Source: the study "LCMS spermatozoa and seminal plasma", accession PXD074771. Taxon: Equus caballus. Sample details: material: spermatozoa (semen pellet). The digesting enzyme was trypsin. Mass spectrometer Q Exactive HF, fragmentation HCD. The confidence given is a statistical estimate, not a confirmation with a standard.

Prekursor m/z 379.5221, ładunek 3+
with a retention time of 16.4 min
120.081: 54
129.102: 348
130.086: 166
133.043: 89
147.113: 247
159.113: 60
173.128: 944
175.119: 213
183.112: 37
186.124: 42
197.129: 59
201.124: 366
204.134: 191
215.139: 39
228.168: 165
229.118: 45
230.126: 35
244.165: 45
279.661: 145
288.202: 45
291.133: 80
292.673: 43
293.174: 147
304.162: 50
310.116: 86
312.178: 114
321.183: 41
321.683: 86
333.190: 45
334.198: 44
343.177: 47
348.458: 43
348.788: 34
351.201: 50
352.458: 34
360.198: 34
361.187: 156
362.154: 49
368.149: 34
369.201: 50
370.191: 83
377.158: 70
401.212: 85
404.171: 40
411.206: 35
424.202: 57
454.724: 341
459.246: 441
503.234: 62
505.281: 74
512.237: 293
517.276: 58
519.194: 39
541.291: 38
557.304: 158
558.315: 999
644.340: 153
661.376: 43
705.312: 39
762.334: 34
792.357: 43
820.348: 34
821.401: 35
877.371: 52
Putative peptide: LDSC[+57.0215]RPGFGK (very strong)
Modified residues: carbamidomethylation on C4 | Molecular formula: C48H77N15O15S | Precursor error: +0.0 ppm | Share of listed intensity explained: 33% | Cleavages seen: 8 of 9 | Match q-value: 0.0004 | Organism: Equus caballus | Measured neutral mass: 1135.544 Da | Residues whose order the peaks leave open: P6-G7
Explained peaks: 120.081 [immonium F], 129.102 [y_1-H2O], 130.086 [y_1-NH3], 133.043 [immonium C(cam)], 147.113 [y_1], 186.124 [y_2-H2O], 201.124 [a_2], 204.134 [y_2], 229.118 [b_2], 333.190 [y_3-H2O], 351.201 [y_3], 404.171 [int(SC[+57.0215]R)], 411.206 [y_7 2+], 454.724 [y_8 2+], 503.234 [y_9-H2O 2+], 505.281 [y_5], 512.237 [y_9 2+], 519.194 [int(DSC[+57.0215]R)], 661.376 [y_6], 821.401 [y_7]